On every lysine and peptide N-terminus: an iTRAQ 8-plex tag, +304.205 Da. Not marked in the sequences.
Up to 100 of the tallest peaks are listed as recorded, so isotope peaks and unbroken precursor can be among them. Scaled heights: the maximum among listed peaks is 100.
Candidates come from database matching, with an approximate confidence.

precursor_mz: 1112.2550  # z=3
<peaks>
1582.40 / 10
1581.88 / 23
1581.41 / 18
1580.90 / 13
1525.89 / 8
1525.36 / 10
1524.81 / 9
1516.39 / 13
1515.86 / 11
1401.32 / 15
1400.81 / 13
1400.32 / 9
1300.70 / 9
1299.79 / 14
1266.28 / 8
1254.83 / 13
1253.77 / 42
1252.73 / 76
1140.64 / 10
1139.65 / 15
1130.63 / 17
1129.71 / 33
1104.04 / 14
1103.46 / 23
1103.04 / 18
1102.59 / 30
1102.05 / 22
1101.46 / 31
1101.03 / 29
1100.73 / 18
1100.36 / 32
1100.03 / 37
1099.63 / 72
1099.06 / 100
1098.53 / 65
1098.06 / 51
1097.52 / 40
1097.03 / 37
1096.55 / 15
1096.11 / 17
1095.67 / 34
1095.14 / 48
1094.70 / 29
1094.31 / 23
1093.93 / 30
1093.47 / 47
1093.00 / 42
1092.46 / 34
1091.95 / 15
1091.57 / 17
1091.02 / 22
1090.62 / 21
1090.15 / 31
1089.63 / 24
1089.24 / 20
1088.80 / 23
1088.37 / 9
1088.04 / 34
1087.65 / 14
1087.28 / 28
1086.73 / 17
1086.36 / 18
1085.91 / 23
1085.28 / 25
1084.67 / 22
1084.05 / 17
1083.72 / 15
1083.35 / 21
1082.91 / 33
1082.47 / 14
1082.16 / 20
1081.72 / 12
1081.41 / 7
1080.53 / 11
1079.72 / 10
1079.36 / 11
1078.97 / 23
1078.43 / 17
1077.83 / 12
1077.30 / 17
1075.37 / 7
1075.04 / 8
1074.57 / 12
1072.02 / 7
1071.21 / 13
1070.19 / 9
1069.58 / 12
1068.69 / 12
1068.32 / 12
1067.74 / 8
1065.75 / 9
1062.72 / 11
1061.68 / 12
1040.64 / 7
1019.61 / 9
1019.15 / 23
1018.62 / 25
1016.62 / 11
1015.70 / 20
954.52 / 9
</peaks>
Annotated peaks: 1099.06 [y21^2]; 1252.73 [b9]; 1253.77 [b9 isotope]; 1129.71 [y10]; 1018.62 [b17^2]; 1015.70 [y9]; 1130.63 [y10 isotope]; 1139.65 [b8]; 1299.79 [y12]; 1580.90 [b28^2]; 1016.62 [y9 isotope]; 1140.64 [b8 isotope]; 1300.70 [y12 isotope]; 1040.64 [b7]
Leading candidate: AFADAMEVIPSTLAENAGLNPISTVTELR
Estimated confidence: 0.50
Observed mass: 3333.743 Da

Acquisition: Taxonomy: Rattus norvegicus. Protein cleavage by trypsin. Acquired on Orbitrap Fusion with CID. Fragment tolerance: 0.5 m/z.